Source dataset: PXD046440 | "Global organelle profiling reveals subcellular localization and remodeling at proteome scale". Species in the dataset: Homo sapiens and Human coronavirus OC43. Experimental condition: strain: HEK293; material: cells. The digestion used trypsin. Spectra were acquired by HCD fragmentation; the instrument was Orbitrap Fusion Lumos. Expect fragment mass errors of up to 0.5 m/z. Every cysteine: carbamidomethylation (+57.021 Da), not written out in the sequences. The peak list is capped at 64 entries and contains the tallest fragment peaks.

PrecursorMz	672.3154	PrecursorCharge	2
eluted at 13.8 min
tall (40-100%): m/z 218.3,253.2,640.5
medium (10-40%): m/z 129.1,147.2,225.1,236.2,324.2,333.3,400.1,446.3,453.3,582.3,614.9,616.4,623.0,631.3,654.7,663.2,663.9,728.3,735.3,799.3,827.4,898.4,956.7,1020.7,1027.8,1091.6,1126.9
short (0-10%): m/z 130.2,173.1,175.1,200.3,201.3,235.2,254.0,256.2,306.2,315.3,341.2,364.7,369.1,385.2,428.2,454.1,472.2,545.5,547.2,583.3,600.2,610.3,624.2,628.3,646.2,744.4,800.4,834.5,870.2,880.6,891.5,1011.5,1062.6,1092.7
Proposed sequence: DHAEM(ox)QAVIDAK [0.99]
Monoisotopic mass: 1342.6187 Da; Precursor error: -1.8 ppm; Share of listed intensity explained: 62%; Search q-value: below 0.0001
Peak annotations: 147.2 (y1+); 218.3 (y2+); 333.3 (y3+); 446.3 (y4+); 545.5 (y5+); 616.4 (y6+); 744.4 (y7+); 891.5 (y8+); 1020.7 (y9+); 1091.6 (y10+); 614.9 (y11++); 253.2 (b2+); 324.2 (b3+); 453.3 (b4+); 600.2 (b5+); 728.3 (b6+); 799.3 (b7+); 898.4 (b8+); 1011.5 (b9+); 129.1 (y1-H2O+); 200.3 (y2-H2O+); 201.3 (y2-NH3+); 315.3 (y3-H2O+); 235.2 (b2-H2O+); 236.2 (b2-NH3+); 306.2 (b3-H2O+); 582.3 (b5-H2O+); 880.6 (b8-H2O+); 225.1 (a2+); 454.1 (b4+ isotope); 800.4 (b7+ isotope); 1092.7 (y10+ isotope)